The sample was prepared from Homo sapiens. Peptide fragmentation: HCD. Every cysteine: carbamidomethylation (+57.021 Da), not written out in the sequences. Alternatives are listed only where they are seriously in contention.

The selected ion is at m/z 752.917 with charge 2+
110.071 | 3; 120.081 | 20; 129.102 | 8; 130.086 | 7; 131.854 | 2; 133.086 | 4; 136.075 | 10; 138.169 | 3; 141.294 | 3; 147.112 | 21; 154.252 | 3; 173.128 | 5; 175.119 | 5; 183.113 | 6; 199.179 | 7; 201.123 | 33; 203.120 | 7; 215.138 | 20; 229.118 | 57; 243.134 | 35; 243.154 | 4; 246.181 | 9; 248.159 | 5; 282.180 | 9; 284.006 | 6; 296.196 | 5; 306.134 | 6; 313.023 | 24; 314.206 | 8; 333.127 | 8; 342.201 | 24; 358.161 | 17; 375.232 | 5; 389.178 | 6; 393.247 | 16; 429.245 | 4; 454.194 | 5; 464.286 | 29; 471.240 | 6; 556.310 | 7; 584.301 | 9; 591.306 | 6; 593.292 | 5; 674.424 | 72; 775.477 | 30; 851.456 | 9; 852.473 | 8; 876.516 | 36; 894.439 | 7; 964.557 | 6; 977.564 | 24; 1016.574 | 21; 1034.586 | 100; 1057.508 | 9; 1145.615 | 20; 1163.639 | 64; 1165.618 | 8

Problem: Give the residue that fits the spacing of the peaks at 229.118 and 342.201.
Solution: Spacing 113.083 -> leucine or isoleucine (L/I), residue mass 113.084.

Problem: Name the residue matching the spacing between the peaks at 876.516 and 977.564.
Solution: The spacing of 101.048 matches threonine (T), whose residue mass is 101.048.

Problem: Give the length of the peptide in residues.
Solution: 14 residues long.

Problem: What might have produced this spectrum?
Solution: LDIEGTTTPIAFVK - near certain

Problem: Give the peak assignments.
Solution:
- 147.112: y1
- 246.181: y2
- 393.247: y3
- 464.286: y4
- 674.424: y6
- 775.477: y7
- 876.516: y8
- 977.564: y9
- 1034.586: y10
- 1163.639: y11
- 229.118: b2
- 342.201: b3
- 471.240: b4
- 129.102: y1-H2O
- 130.086: y1-NH3
- 1016.574: y10-H2O
- 1145.615: y11-H2O
- 201.123: a2
- 314.206: a3
- 215.138: int. IE-CO
- 243.134: int. IE
- 282.180: int. PIA
- 358.161: int. DIE
- 120.081: Imm-F

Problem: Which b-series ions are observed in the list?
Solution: b2, b3 and b4.

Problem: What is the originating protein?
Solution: Enolase-phosphatase E1 (ENOPH1, Q9UHY7), residues 15 to 28.

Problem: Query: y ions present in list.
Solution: y1, y2, y3, y4, y6, y7, y8, y9, y10 and y11.

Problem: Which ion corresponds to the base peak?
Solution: Identity of m/z 1034.586: y10 - the last 10 residues (GTTTPIAFVK), charge 1+.